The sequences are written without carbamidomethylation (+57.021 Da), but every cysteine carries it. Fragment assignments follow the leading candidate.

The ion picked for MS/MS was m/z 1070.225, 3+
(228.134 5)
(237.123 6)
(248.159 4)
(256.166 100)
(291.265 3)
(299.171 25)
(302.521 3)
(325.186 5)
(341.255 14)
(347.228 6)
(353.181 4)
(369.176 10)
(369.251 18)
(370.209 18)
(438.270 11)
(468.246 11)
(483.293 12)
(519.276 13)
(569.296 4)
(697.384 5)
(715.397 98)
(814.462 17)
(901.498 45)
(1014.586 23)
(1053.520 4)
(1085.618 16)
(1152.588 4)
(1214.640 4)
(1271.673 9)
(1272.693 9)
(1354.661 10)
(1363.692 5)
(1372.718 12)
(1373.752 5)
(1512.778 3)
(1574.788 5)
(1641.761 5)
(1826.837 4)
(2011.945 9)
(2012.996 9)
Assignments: 228.134 internal LN | 248.159 y2 | 256.166 b3 | 299.171 internal ALN | 325.186 internal LNP | 341.255 a4 | 347.228 y3 | 369.176 internal PVGD | 369.251 b4 | 468.246 internal PVGDV | 483.293 b5 | 519.276 y5 | 697.384 y7-H2O | 715.397 y7 | 814.462 y8 | 901.498 y9 | 1014.586 y10 | 1053.520 b21-H2O++ | 1085.618 y11 | 1271.673 y13 | 1363.692 y27++ | 1372.718 y14 | 1512.778 y30++ | 1574.788 y16
First choice: AIALNPTDGIVRGQEVSDTGEAISVPVGDVTK
Est. probability: 99%
PTMs: none
Formula: C137H230N38O50
Monoisotopic mass: 3207.6623 Da
Matched intensity: 81%
Backbone bonds with an ion: 15 of 31
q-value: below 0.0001

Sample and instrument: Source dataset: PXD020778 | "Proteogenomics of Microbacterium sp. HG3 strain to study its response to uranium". Source species: Microbacterium sp. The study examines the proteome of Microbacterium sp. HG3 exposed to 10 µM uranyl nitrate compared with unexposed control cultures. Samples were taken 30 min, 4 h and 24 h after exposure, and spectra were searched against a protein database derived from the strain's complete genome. The protease used was trypsin. Run on Q Exactive HF.